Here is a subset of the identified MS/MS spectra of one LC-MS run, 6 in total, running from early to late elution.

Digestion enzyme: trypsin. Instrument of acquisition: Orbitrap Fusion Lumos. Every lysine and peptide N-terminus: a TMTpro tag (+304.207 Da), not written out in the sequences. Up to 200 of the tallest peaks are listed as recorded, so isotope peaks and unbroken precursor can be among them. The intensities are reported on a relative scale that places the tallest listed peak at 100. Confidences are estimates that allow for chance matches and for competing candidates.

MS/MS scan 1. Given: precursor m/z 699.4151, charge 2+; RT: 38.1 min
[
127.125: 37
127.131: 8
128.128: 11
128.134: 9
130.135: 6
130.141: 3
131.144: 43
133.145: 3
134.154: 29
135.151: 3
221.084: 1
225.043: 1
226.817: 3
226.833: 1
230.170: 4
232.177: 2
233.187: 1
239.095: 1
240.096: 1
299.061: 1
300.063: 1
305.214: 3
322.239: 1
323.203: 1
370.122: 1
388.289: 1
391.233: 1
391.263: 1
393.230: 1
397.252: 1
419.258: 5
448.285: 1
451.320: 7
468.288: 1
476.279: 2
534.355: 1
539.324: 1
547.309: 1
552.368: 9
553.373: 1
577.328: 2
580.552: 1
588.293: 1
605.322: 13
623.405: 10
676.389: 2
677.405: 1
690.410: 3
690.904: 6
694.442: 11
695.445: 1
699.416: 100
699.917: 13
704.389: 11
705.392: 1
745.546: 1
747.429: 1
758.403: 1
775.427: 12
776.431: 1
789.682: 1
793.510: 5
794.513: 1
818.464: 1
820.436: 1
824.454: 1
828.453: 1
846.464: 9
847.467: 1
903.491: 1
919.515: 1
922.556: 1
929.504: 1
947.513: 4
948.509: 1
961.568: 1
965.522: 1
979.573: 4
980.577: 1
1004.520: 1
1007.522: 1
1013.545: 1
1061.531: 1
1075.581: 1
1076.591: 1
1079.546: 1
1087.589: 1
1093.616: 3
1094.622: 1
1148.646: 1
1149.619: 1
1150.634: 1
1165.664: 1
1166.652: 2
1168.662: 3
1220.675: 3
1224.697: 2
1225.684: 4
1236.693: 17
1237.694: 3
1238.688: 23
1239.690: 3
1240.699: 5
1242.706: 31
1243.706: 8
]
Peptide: NGEVAATK (confidence 99%)
Theoretical neutral mass: 1396.8171 Da
Fragment annotation:
451.32: y1
552.37: y2
623.41: y3
694.44: y4
793.51: y5
922.56: y6
979.57: y7
419.26: b1
476.28: b2
605.32: b3
704.39: b4
775.43: b5
846.46: b6
947.51: b7
534.36: y2-H2O
961.57: y7-H2O
588.29: b3-NH3
758.40: b5-NH3
828.45: b6-H2O
929.50: b7-H2O
391.26: a1
448.29: a2
577.33: a3
747.43: a5
818.46: a6
919.52: a7
690.41: precursor-H2O²⁺
690.90: precursor-NH3²⁺
699.42: precursor²⁺
305.21: whole tag
127.13: tag reporter
127.13: tag reporter
128.13: tag reporter
128.13: tag reporter
130.14: tag reporter
130.14: tag reporter
131.14: tag reporter
133.15: tag reporter
134.15: tag reporter
135.15: tag reporter
553.37: y2 iso1
695.45: y4 iso1
699.92: precursor²⁺ iso1
705.39: b4 iso1
776.43: b5 iso1
794.51: y5 iso1
847.47: b6 iso1
948.51: b7 iso1
980.58: y7 iso1

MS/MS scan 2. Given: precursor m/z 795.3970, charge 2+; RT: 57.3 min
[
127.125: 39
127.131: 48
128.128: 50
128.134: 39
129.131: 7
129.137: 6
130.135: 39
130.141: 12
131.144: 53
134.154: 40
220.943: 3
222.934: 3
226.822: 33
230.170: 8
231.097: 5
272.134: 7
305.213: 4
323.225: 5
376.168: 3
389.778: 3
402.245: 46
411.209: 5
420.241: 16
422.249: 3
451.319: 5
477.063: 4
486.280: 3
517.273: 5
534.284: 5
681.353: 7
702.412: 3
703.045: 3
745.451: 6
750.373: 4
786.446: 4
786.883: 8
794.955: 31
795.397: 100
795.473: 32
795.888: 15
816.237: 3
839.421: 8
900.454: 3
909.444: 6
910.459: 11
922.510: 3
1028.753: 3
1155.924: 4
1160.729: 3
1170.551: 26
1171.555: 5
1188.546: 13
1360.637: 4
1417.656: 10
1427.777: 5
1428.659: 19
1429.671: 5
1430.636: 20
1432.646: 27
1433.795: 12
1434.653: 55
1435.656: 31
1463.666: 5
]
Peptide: DNFSAAYDLNR (confidence 99%)
Theoretical neutral mass: 1588.7806 Da
Fragment annotation:
402.25: y3
517.27: y4
909.44: y8
1170.55: y10
420.24: b1
534.28: b2
681.35: b3
839.42: b5
910.46: b6
1188.55: b8
272.13: y2-NH3
750.37: b4-H2O
786.88: precursor-NH3²⁺
795.40: precursor²⁺
305.21: whole tag
127.13: tag reporter
127.13: tag reporter
128.13: tag reporter
128.13: tag reporter
129.13: tag reporter
129.14: tag reporter
130.14: tag reporter
130.14: tag reporter
131.14: tag reporter
134.15: tag reporter
1171.56: y10 iso1

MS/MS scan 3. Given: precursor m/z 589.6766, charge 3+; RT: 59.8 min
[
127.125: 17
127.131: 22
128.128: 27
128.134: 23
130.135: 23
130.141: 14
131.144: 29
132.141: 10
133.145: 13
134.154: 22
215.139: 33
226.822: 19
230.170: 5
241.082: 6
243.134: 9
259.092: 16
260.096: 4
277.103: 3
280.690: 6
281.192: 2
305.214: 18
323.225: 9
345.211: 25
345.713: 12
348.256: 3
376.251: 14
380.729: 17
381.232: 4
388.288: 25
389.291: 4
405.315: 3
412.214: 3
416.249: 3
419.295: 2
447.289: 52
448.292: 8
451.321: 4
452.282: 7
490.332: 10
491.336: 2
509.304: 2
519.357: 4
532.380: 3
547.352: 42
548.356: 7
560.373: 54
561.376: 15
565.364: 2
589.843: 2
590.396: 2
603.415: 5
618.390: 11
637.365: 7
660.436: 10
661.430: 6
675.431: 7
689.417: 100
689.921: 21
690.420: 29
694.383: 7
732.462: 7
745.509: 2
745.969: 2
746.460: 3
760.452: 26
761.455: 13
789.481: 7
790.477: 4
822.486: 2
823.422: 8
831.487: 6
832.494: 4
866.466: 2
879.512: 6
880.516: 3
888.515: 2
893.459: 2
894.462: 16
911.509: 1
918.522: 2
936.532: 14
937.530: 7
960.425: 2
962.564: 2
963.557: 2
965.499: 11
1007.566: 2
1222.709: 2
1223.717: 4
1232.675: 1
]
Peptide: AAIEAAGGKIEE (confidence 99%)
Theoretical neutral mass: 1766.0071 Da
Fragment annotation:
277.10: y2
822.49: y4
879.51: y5
936.53: y6
1007.57: y7
376.25: b1
447.29: b2
560.37: b3
689.42: b4
760.45: b5
831.49: b6
888.52: b7
745.97: b10²⁺
259.09: y2-H2O
918.52: y6-H2O
348.26: a1
419.30: a2
532.38: a3
732.46: a5
215.14: internal IE-CO
243.13: internal IE
490.33: internal GK
547.35: internal GGK
603.42: internal GKI
618.39: internal AGGK
660.44: internal GGKI
675.43: internal KIE
305.21: whole tag
127.13: tag reporter
127.13: tag reporter
128.13: tag reporter
128.13: tag reporter
130.14: tag reporter
130.14: tag reporter
131.14: tag reporter
132.14: tag reporter
133.15: tag reporter
134.15: tag reporter
260.10: y2-H2O iso1
448.29: b2 iso1
491.34: internal GK iso1
548.36: internal GGK iso1
561.38: b3 iso1
690.42: b4 iso1
761.46: b5 iso1
832.49: b6 iso1
880.52: y5 iso1
937.53: y6 iso1

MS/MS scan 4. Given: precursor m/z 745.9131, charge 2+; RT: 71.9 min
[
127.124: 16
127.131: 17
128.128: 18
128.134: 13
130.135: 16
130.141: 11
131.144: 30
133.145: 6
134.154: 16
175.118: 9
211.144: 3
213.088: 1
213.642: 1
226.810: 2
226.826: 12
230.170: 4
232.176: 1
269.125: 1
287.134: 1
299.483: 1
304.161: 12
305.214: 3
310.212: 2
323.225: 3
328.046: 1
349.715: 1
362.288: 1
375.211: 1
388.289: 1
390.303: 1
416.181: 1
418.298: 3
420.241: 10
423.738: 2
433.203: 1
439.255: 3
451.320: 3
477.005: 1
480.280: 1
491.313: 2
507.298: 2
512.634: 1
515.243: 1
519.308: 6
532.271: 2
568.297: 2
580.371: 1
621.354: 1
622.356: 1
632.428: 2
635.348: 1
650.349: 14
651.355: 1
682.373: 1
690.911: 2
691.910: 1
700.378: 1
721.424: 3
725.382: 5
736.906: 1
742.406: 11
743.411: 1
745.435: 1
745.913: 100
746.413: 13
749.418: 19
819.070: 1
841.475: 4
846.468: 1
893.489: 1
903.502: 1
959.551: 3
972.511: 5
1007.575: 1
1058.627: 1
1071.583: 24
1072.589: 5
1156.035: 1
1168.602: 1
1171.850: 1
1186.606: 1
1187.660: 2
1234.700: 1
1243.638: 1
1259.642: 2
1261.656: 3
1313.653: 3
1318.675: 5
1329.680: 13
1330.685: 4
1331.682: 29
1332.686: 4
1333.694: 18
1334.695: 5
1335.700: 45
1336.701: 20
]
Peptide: DVMVPLVEER (confidence 99%)
Theoretical neutral mass: 1489.8135 Da
Fragment annotation:
175.12: y1
304.16: y2
433.20: y3
532.27: y4
742.41: y6
841.48: y7
972.51: y8
1071.58: y9
420.24: b1
519.31: b2
650.35: b3
749.42: b4
846.47: b5
959.55: b6
1058.63: b7
1187.66: b8
287.13: y2-NH3
416.18: y3-NH3
515.24: y4-NH3
725.38: y6-NH3
491.31: a2
622.36: a3
721.42: a4
736.91: precursor-H2O²⁺
745.91: precursor²⁺
211.14: internal PL
310.21: internal VPL
439.26: internal PLVE
568.30: internal PLVEE
305.21: whole tag
127.12: tag reporter
127.13: tag reporter
128.13: tag reporter
128.13: tag reporter
130.14: tag reporter
130.14: tag reporter
131.14: tag reporter
133.15: tag reporter
134.15: tag reporter
651.36: b3 iso1
743.41: y6 iso1
746.41: precursor²⁺ iso1
1072.59: y9 iso1

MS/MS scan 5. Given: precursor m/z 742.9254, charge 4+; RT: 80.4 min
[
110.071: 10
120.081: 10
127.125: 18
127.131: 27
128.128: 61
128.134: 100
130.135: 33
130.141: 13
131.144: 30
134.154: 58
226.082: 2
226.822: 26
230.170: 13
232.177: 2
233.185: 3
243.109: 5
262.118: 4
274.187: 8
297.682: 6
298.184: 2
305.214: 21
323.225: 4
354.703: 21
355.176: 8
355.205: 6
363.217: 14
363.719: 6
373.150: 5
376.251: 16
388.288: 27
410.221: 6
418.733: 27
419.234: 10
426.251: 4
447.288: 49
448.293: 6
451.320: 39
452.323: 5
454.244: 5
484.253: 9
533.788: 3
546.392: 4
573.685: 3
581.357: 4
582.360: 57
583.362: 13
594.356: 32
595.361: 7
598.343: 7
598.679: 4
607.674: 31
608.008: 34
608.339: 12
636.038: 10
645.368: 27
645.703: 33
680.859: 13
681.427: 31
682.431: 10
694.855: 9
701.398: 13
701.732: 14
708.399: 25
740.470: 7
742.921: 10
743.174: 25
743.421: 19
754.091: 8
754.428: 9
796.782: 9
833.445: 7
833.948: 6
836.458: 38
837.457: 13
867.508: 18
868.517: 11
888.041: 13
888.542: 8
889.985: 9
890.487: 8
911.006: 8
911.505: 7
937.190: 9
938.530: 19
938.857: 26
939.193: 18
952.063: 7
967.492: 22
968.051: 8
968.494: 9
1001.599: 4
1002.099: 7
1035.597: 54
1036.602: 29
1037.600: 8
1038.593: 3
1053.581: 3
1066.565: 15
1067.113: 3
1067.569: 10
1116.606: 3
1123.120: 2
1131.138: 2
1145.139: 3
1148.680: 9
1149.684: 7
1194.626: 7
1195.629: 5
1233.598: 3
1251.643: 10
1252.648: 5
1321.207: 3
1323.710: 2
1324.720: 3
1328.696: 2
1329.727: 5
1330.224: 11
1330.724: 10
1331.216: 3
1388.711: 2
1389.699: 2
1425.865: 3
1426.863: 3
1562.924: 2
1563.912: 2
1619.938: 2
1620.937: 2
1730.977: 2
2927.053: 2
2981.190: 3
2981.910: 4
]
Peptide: AAFNQMVQGHKLPAWVMK (confidence 99%)
Theoretical neutral mass: 2967.6761 Da
Fragment annotation:
451.32: y1
582.36: y2
681.43: y3
867.51: y4
1035.60: y6
1148.68: y7
888.04: y10²⁺
952.06: y11²⁺
1001.60: y12²⁺
1067.11: y13²⁺
1131.14: y14²⁺
376.25: b1
447.29: b2
594.36: b3
708.40: b4
836.46: b5
967.49: b6
1066.57: b7
1194.63: b8
1251.64: b9
1388.71: b10
694.86: b10²⁺
911.01: b11²⁺
607.67: b11³⁺
645.37: b12³⁺
701.40: b14³⁺
742.92: precursor⁴⁺
243.11: internal NQ
262.12: internal FN
355.18: internal PAW
454.24: internal PAWV
546.39: internal KL
740.47: internal GHKL
110.07: H immonium
120.08: F immonium
305.21: whole tag
127.13: tag reporter
127.13: tag reporter
128.13: tag reporter
128.13: tag reporter
130.14: tag reporter
130.14: tag reporter
131.14: tag reporter
134.15: tag reporter
448.29: b2 iso1
452.32: y1 iso1
583.36: y2 iso1
595.36: b3 iso1
608.01: b11³⁺ iso1
608.34: b11³⁺ iso2
645.70: b12³⁺ iso1
682.43: y3 iso1
701.73: b14³⁺ iso1
743.17: precursor⁴⁺ iso1
743.42: precursor⁴⁺ iso2
837.46: b5 iso1
868.52: y4 iso1
888.54: y10²⁺ iso1
911.51: b11²⁺ iso1
968.49: b6 iso1
1002.10: y12²⁺ iso1
1036.60: y6 iso1
1037.60: y6 iso2
1067.57: b7 iso1
1149.68: y7 iso1
1195.63: b8 iso1
1252.65: b9 iso1

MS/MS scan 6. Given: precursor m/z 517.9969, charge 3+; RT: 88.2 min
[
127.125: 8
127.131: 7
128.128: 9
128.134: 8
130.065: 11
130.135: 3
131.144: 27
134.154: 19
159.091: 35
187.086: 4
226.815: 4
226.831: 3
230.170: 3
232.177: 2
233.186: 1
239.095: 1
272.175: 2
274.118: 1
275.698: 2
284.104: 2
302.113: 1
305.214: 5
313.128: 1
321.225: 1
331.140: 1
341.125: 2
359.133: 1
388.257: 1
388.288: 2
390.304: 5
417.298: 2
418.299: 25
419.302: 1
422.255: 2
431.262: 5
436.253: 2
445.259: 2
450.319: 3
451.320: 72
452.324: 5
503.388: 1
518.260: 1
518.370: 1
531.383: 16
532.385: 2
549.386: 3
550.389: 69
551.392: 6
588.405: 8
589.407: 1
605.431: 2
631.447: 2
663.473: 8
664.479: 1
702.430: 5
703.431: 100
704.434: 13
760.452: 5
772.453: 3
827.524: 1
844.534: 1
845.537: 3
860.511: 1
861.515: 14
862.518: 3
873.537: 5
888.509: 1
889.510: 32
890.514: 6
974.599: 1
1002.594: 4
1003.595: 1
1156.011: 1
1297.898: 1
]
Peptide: LIGDWLVK (confidence 99%)
Theoretical neutral mass: 1550.9681 Da
Fragment annotation:
451.32: y1
550.39: y2
275.70: y2²⁺
663.47: y3
418.30: b1
531.38: b2
588.41: b3
703.43: b4
889.51: b5
1002.59: b6
390.30: a1
503.39: a2
861.52: a5
974.60: a6
274.12: internal DW-CO
302.11: internal DW
359.13: internal GDW
159.09: W immonium
305.21: whole tag
127.13: tag reporter
127.13: tag reporter
128.13: tag reporter
128.13: tag reporter
130.14: tag reporter
131.14: tag reporter
134.15: tag reporter
419.30: b1 iso1
452.32: y1 iso1
532.39: b2 iso1
551.39: y2 iso1
589.41: b3 iso1
664.48: y3 iso1
704.43: b4 iso1
862.52: a5 iso1
890.51: b5 iso1
1003.60: b6 iso1